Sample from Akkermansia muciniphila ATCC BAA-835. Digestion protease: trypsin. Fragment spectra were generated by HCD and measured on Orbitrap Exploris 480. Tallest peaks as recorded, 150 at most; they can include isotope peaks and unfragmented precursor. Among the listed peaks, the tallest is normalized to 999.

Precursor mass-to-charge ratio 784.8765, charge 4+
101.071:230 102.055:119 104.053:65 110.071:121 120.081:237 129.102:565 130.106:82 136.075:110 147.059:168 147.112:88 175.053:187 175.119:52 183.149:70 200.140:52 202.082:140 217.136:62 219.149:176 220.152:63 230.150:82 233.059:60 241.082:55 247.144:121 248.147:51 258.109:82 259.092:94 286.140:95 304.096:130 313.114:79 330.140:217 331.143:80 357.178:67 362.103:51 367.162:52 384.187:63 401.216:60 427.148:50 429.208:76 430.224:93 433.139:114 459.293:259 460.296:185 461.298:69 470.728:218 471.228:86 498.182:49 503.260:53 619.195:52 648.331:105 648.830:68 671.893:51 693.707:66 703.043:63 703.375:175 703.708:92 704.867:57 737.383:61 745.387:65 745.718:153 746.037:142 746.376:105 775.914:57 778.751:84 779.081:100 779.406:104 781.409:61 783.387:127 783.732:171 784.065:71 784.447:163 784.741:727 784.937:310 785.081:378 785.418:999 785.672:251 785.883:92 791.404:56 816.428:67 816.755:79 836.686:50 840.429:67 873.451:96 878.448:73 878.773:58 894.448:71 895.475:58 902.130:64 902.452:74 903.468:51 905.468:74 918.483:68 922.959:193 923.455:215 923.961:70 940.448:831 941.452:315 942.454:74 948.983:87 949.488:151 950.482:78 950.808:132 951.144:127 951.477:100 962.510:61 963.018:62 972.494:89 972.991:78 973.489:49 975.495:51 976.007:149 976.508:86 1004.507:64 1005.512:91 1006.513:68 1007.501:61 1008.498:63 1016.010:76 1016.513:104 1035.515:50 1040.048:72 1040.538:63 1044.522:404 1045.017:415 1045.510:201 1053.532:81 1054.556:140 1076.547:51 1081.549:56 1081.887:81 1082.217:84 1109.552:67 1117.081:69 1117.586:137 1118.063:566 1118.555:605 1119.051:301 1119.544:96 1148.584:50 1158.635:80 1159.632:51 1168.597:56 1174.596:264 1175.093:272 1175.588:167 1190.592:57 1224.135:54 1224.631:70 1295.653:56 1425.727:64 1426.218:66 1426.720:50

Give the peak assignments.
* 175.119 = y(1)
* 401.216 = y(3)
* 940.448 = y(8)
* 470.728 = y(8)++
* 1053.532 = y(9)
* 1190.592 = y(10)
* 894.448 = y(15)++
* 922.959 = y(16)++
* 972.494 = y(17)++
* 1016.010 = y(18)++
* 1044.522 = y(19)++
* 1118.063 = y(20)++
* 745.718 = y(20)+++
* 1174.596 = y(21)++
* 1224.135 = y(22)++
* 816.428 = y(22)+++
* 878.448 = y(24)+++
* 902.130 = y(25)+++
* 175.053 = b(2)
* 304.096 = b(3)
* 433.139 = b(4)
* 619.195 = b(6)
* 384.187 = y(3)-NH3
* 1035.515 = y(9)-H2O
* 1007.501 = y(18)-NH3++
* 1109.552 = y(20)-NH3++
* 147.059 = a(2)
* 258.109 = int ADA
* 286.140 = int DAV
* 357.178 = int ADAV
* 362.103 = int CEE
* 101.071 = imm. Q
* 102.055 = imm. E
* 110.071 = imm. H
* 120.081 = imm. F
* 471.228 = y(8)++ M+1
* 816.755 = y(22)+++ M+1
* 923.455 = y(16)++ M+1
* 923.961 = y(16)++ M+2
* 941.452 = y(8) M+1
* 942.454 = y(8) M+2
* 972.991 = y(17)++ M+1
* 973.489 = y(17)++ M+2
* 1016.513 = y(18)++ M+1
* 1045.017 = y(19)++ M+1
* 1045.510 = y(19)++ M+2
* 1118.555 = y(20)++ M+1
* 1119.051 = y(20)++ M+2
* 1119.544 = y(20)++ M+3
* 1175.093 = y(21)++ M+1
* 1175.588 = y(21)++ M+2
* 1224.631 = y(22)++ M+1

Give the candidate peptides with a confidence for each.
  ACEEADAVLFGSVGGPKWEHLPANEQPER (99%)

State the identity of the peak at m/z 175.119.
Ion: y(1). m/z: 175.119. Corresponds to the last residue (R), charge 1+.

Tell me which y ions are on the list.
y1, y3, y8, y9, y10, y15, y16, y17, y18, y19, y20, y21, y22, y24 and y25.